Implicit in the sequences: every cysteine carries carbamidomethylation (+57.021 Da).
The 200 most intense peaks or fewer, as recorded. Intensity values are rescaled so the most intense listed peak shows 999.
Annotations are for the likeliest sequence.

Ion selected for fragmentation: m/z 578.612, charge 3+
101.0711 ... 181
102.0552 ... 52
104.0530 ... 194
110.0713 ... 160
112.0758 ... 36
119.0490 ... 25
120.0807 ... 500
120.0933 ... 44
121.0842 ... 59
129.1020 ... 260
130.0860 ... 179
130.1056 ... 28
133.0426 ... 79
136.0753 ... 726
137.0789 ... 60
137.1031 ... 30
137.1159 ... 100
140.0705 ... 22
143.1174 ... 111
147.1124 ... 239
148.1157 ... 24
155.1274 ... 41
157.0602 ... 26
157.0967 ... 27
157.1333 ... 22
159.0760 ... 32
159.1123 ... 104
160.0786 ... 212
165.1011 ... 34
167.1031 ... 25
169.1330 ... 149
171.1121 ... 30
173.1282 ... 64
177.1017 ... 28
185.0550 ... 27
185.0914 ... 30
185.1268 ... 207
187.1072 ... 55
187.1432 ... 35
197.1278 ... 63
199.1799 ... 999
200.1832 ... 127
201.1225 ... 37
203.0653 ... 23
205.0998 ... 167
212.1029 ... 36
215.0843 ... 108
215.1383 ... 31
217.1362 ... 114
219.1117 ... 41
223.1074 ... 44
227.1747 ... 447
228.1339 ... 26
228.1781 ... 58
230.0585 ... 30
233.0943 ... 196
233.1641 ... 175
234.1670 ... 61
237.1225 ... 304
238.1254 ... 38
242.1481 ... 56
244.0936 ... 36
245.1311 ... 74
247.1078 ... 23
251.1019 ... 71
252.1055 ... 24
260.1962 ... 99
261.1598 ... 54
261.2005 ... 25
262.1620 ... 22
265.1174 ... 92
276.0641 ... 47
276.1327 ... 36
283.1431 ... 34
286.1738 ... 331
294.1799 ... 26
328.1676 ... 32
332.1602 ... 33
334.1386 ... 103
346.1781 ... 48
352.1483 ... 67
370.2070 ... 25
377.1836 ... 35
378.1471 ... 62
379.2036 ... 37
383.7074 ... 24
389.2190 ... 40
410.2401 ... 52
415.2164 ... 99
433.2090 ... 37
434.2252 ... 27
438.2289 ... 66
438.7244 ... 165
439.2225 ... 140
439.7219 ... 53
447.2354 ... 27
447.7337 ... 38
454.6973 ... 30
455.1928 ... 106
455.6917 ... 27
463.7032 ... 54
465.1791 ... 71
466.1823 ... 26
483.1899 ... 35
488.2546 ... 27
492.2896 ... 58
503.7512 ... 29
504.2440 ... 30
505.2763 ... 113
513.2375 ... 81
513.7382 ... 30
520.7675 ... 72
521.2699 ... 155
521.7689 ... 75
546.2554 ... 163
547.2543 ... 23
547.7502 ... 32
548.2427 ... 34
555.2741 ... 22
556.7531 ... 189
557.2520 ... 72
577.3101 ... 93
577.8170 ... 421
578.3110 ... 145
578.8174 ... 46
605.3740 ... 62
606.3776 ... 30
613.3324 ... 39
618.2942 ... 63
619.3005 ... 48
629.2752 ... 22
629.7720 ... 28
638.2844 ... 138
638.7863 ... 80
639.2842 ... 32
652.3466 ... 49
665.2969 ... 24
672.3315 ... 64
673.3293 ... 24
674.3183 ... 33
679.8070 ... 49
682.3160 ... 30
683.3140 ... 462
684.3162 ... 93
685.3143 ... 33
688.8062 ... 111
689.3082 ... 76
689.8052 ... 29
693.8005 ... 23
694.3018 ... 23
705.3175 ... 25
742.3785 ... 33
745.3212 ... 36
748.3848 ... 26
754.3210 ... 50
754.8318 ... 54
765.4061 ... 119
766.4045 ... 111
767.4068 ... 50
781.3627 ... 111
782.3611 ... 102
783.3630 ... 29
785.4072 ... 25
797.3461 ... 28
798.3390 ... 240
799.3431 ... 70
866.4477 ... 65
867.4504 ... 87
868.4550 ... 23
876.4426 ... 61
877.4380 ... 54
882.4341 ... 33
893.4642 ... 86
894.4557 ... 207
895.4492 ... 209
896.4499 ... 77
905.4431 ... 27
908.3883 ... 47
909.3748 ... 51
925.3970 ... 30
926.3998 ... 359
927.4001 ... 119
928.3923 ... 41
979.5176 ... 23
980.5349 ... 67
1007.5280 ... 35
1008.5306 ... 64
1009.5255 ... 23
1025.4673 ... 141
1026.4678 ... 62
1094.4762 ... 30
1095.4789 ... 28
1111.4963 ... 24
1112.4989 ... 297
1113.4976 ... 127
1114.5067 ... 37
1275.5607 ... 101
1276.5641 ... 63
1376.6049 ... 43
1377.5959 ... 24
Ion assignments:
185.1268	y1 +R(+10)
286.1738	y2 +T
415.2164	y3 +E
546.2554	y4 +M
683.3140	y5 +H
798.3390	y6 +D
926.3998	y7 +Q
463.7032	y7^2+
1025.4673	y8 +V
513.2375	y8^2+
1112.4989	y9 +S
556.7531	y9^2+
1275.5607	y10 +Y
638.2844	y10^2+
1376.6049	y11 +T
688.8062	y11^2+
754.3210	y12^2+ +M
227.1747	b2 +IL
265.1174	y4-NH3^2+
908.3883	y7-H2O
909.3748	y7-NH3
454.6973	y7-H2O^2+
455.1928	y7-NH3^2+
547.7502	y9-H2O^2+
548.2427	y9-NH3^2+
629.2752	y10-H2O^2+
629.7720	y10-NH3^2+
679.8070	y11-H2O^2+
745.3212	y12-H2O^2+
199.1799	a2
159.1123	int. SV-CO
187.1072	int. SV
205.0998	int. MT-CO
215.0843	int. MT-H2O
217.1362	int. LM-CO
223.1074	int. YS-CO
228.1339	int. VQ
233.0943	int. MT
244.0936	int. QD
245.1311	int. LM
251.1019	int. YS
328.1676	int. LMT-H2O
334.1386	int. TYS-H2O
346.1781	int. LMT
352.1483	int. TYS
483.1899	int. MTYS
101.0711	imm Q
102.0552	imm E
104.0530	imm M
110.0713	imm H
136.0753	imm Y
137.0789	imm Y iso1
200.1832	a2 iso1
228.1781	b2 iso1
252.1055	int. YS iso1
455.6917	y7-NH3^2+ iso1
513.7382	y8^2+ iso1
547.2543	y4 iso1
557.2520	y9^2+ iso1
638.7863	y10^2+ iso1
639.2842	y10^2+ iso2
684.3162	y5 iso1
685.3143	y5 iso2
689.3082	y11^2+ iso1
689.8052	y11^2+ iso2
799.3431	y6 iso1
927.4001	y7 iso1
1026.4678	y8 iso1
1113.4976	y9 iso1
1114.5067	y9 iso2
1276.5641	y10 iso1
Hits: {"ILMTYSVQDHMETR(+10)": 0.99}
Modified residues: a heavy SILAC label on R14
Monoisotopic mass: 1732.8152 Da
Explained intensity: 51%
Bonds covered: 12 of 13
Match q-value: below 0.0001
Source protein: Tyrosine-protein kinase BAZ1B (BAZ1B, Q9UIG0)
Measured neutral mass: 1732.814 Da

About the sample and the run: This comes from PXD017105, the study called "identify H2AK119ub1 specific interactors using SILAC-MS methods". The sample analysed here came from Homo sapiens. The sample: strain: HEK293T; material: nuclear extract pull-down; extract: mononucleosome pull-down, in-gel digest; bait: H2AK119ub1 mononucleosome and unmodified H2A mononucleosome mixed. Enzymatic digestion was performed using trypsin. Run on Q Exactive, fragmented with HCD.